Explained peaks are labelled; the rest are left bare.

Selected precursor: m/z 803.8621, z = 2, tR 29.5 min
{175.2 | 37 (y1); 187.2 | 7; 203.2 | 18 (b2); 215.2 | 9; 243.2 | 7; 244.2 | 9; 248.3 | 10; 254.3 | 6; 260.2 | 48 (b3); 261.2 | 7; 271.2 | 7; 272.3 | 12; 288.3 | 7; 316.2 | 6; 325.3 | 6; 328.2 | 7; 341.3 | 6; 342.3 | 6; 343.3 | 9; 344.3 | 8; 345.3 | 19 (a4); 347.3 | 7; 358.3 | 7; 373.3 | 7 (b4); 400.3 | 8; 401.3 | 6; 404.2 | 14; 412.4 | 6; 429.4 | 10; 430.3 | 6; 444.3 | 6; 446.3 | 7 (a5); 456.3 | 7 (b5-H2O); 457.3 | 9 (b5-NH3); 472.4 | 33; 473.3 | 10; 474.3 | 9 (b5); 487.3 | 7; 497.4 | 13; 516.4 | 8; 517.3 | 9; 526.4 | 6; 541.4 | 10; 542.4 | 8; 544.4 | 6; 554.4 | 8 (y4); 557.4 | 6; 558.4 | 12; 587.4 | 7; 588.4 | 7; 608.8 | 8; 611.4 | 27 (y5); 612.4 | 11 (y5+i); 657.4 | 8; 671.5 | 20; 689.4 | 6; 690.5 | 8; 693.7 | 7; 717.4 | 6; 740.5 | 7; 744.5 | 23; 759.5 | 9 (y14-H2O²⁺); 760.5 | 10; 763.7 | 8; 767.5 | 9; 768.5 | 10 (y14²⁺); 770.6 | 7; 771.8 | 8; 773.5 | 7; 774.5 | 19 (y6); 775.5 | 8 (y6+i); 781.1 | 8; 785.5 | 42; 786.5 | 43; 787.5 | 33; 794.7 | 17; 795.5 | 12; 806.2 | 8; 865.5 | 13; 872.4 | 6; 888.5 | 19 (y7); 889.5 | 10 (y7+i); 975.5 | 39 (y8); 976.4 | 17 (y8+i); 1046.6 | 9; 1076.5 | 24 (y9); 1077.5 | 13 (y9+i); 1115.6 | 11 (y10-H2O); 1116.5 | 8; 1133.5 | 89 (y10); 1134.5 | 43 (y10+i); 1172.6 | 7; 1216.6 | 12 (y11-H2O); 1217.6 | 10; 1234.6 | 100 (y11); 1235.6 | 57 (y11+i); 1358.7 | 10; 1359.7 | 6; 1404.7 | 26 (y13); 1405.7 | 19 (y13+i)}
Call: AMGLTGTSNYGSYER
Confidence in the match: 0.99
Other candidates: none found
Modified residues: none | Calculated monoisotopic mass: 1605.7093 Da | Precursor mass error: +0.2 ppm | Matched intensity: 50% | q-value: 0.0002 | Order not shown by the fragments: S12-E14

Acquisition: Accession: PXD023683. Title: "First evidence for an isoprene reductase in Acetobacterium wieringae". Sample conditions: organism: enrichment culture (Acetobacterium wieringae and Comamonas sp.); material: cells; medium: H2/bicarbonate minimal medium; treatment: no isoprene; time: 10 days. Enzyme used for proteolysis: trypsin. MS/MS on Orbitrap Fusion Lumos, fragmentation by HCD. Low-resolution MS/MS; allow 0.5 m/z on fragment masses.